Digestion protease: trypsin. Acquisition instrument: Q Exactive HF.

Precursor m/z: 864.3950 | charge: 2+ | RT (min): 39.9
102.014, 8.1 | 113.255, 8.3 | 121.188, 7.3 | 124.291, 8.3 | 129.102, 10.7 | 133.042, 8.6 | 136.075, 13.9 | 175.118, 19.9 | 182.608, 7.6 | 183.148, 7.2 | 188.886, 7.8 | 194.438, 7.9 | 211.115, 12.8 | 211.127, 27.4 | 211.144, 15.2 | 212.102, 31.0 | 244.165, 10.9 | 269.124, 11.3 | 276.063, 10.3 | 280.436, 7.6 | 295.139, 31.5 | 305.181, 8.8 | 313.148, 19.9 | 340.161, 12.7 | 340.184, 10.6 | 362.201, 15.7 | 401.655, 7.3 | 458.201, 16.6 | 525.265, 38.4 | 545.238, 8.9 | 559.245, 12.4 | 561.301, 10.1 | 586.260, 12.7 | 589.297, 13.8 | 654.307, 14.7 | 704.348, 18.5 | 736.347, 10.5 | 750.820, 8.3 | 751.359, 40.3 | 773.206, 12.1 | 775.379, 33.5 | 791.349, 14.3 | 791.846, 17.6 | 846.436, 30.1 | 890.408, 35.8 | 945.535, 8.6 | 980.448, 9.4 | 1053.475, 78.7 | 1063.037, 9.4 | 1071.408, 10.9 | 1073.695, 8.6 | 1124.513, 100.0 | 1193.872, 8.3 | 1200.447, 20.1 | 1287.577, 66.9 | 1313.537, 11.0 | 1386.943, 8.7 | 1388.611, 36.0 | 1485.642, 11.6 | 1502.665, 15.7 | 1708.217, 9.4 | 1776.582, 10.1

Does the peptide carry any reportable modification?
No, none to report.

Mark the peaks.
| m/z | ion |
|---|---|
| 136.08 | Y immonium |
| 175.12 | y1 |
| 212.10 | internal-PN |
| 269.12 | internal-GPN |
| 295.14 | internal-PNT-H2O |
| 313.15 | internal-PNT |
| 340.16 | b4 |
| 586.26 | b6-H2O |
| 704.35 | y6 |
| 775.38 | y7 |
| 791.35 | y14-H2O 2+ |
| 791.85 | y14-NH3 2+ |
| 890.41 | y8 |
| 1053.48 | y9 |
| 1124.51 | y10 |
| 1287.58 | y11 |
| 1388.61 | y12 |
| 1485.64 | y13-NH3 |
| 1502.67 | y13 |

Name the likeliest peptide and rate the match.
AGPNTYAYDANGNMIR
Estimated probability: 99%

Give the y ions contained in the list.
y1, y6, y7, y8, y9, y10, y11, y12 and y13.